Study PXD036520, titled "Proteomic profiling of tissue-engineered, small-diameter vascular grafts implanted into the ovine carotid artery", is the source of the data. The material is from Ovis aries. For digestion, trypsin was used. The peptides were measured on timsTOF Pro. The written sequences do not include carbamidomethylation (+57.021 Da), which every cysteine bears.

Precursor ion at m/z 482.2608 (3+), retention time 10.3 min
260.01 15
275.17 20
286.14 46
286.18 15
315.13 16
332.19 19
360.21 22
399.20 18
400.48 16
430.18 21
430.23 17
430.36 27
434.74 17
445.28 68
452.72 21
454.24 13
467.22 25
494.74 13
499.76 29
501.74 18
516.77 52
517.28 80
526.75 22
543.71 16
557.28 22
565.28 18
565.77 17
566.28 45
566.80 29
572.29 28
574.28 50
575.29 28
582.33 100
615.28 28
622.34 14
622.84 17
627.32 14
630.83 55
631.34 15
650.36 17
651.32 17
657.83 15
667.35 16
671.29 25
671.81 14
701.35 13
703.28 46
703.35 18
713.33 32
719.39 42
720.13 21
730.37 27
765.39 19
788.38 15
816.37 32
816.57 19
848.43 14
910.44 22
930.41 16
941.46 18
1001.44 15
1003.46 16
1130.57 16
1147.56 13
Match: LAIDGQQHHLGGAK 0.99
PTMs: none; Elemental formula: C62H101N21O19; Calculated monoisotopic mass: 1443.7583 Da; Precursor mass error: +1.6 ppm; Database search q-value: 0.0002
Fragment matches:
y3+ 275.17
internal IDG 286.14
y4+ 332.19
y7++ 360.21
y5+ 445.28
y10++ 516.77
b10++ 557.28
y11-H2O++ 565.28
y11-NH3++ 565.77
y11++ 574.28
y6+ 582.33
y12++ 630.83
y13-NH3++ 657.83
y7+ 719.39
y11+ 1147.56